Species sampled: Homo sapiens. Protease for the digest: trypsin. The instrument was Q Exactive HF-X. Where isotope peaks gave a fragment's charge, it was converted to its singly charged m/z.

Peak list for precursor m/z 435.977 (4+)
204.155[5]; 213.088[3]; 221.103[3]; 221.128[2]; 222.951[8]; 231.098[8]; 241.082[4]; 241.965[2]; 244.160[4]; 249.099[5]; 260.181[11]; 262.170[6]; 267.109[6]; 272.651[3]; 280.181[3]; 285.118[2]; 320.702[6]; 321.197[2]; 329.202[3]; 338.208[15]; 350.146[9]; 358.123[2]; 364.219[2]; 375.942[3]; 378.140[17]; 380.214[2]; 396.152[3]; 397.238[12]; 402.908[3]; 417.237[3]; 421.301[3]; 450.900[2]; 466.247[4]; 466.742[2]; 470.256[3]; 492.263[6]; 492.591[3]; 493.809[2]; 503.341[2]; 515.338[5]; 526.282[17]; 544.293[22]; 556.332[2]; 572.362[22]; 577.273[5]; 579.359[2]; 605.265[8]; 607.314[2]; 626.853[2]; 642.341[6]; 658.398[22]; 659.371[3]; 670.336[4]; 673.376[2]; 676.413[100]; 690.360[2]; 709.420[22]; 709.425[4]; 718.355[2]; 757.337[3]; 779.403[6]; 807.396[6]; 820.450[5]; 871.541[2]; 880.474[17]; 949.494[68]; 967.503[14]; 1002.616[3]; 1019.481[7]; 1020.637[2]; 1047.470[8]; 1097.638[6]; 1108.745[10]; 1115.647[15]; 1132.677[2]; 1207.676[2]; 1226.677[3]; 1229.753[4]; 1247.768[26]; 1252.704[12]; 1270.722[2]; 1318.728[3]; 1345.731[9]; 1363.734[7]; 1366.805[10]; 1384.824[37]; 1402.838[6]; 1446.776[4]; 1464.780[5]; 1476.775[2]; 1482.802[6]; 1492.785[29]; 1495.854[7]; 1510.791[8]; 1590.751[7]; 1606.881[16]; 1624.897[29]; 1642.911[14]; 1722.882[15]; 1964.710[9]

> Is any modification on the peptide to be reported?
Yes. To be listed: a heavy SILAC label on R8, phosphorylation on S9, a heavy SILAC label on R11 and a SILAC label on K14.

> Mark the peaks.
280.181 is y2 +EK(+4), 417.237 is y3 +H, 579.359 is y4 +R(+6), 676.413 is y5 +P, 1345.731 is y11, 673.376 is y11++, 1482.802 is y12 +H, 396.152 is b3 +EEH, 1590.751 is b13, 262.170 is y2-H2O, 658.398 is y5-H2O, 1020.637 is y8-H3PO4, 1270.722 is y10-H2O, 1247.768 is y11-H3PO4, 1384.824 is y12-H3PO4, 1464.780 is y12-H2O, 241.082 is b2-H2O, 378.140 is b3-H2O, 605.265 is b6-H2O, 718.355 is b7-H2O, 880.474 is b8-H2O, 967.503 is b9-H3PO4, 1047.470 is b9-H2O, 1226.677 is b11-H3PO4, 1363.734 is b12-H3PO4, 1492.785 is b13-H3PO4, 231.098 is a2, 249.099 is int. EH-H2O, 260.181 is int. PR(+6), 267.109 is int. EH, 397.238 is int. PR(+6)H, 526.282 is int. PR(+6)HE

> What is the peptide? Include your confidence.
EEHGGLIR(+6)S(ph)PR(+6)HEK(+4) - almost certain, 99%

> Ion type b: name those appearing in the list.
b3 and b13.

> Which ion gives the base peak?
The ion y5 accounts for m/z 676.413: the last 5 residues (PRHEK), charge 1+.